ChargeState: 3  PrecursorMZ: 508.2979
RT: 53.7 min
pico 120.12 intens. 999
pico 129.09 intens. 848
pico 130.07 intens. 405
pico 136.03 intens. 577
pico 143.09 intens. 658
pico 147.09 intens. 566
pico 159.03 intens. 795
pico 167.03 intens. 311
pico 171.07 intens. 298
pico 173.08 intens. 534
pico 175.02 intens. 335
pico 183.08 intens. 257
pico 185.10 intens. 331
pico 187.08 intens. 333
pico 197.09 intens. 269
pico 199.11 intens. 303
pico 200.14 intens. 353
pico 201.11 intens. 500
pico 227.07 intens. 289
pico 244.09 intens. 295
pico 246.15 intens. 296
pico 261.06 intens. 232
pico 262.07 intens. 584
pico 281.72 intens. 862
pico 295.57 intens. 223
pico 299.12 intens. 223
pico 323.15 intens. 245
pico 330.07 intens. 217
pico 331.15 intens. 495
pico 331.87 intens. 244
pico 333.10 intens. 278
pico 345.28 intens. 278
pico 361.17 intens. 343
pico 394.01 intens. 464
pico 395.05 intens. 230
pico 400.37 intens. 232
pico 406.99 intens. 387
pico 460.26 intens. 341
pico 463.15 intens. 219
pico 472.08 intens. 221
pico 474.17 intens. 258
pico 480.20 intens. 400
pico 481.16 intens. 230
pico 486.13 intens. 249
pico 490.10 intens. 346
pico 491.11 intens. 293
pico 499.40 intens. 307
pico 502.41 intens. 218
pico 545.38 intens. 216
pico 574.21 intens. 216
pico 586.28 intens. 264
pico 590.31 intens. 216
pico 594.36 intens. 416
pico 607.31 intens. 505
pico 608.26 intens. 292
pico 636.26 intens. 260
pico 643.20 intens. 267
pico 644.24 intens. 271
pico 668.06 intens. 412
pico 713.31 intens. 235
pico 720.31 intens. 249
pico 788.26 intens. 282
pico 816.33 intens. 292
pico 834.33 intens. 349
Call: H(cam)KAPVVNIFVVDK
Match confidence: about even
Alternative assignments: (cam)-HKAPVVNIFVVDK [less likely]; HK(cam)APVVNIFVVDK [less likely]
Neutral mass: 1521.872 Da
Assignments (best match): 147.09 = y1 +K; 262.07 = y2 +D; 361.17 = y3 +V; 460.26 = y4 +V; 607.31 = y5 +F; 720.31 = y6 +I; 834.33 = y7 +N; 323.15 = b2 +H(cam)K; 246.15 = b4^2 +AP; 590.31 = b5 +V; 345.28 = b6^2 +V; 129.09 = y1-18; 244.09 = y2-18; 474.17 = b4-17; 167.03 = a1; 502.41 = precursor-18^3; 120.12 = immonium F

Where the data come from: The origin of the sample is Exaiptasia diaphana. The sample: material: host tissue fraction (symbionts removed). The proteins had been digested by trypsin. Mass spectrometer: Orbitrap Fusion Lumos. Fragmentation method: HCD. Fragment masses are of low resolution, good to about 0.5 m/z.